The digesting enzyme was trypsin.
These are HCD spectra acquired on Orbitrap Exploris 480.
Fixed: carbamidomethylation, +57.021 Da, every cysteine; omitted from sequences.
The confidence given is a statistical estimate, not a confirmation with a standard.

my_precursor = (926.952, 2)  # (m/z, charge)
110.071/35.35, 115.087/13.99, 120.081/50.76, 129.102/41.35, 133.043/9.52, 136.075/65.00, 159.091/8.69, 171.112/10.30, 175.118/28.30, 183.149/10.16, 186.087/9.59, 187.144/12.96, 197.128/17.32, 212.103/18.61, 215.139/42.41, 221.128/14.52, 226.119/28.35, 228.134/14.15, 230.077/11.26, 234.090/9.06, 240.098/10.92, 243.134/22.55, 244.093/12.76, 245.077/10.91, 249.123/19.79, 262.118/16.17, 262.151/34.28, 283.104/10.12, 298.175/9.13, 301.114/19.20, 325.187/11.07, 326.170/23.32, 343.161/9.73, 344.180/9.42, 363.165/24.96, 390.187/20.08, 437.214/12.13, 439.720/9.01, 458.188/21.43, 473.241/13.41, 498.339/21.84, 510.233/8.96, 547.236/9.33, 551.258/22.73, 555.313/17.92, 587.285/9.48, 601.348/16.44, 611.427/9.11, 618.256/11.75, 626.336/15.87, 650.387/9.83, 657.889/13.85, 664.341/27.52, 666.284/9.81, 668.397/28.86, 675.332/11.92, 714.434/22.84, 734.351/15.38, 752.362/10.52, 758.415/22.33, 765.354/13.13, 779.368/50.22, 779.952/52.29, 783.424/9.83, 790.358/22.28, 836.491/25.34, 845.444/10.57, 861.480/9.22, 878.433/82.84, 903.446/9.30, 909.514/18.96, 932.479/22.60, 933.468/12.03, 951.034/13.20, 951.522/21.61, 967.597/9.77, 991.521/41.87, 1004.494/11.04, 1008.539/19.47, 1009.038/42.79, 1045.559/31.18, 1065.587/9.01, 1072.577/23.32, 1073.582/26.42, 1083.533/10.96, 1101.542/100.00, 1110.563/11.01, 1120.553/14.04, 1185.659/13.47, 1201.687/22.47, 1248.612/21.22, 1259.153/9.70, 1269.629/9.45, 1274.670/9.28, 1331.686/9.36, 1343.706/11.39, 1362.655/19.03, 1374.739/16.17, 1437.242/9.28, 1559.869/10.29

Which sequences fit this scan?
EITFNFPTIDKLDGQD (99%)

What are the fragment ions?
[(1101.54, "y10"), (120.08, "immonium F"), (215.14, "a2"), (668.40, "internal PTIDKL"), (363.17, "internal TFN"), (326.17, "b3-H2O"), (243.13, "b2"), (790.36, "y7"), (1248.61, "y11"), (301.11, "y3-H2O"), (1362.66, "y12"), (555.31, "internal PTIDK"), (734.35, "b6-H2O"), (473.24, "b4-H2O"), (244.09, "y2-H2O"), (675.33, "y6"), (1004.49, "y9"), (1083.53, "y10-H2O"), (245.08, "y2-NH3"), (752.36, "b6"), (587.29, "b5-H2O"), (344.18, "b3"), (547.24, "y5"), (903.45, "y8"), (510.23, "internal TFNF")]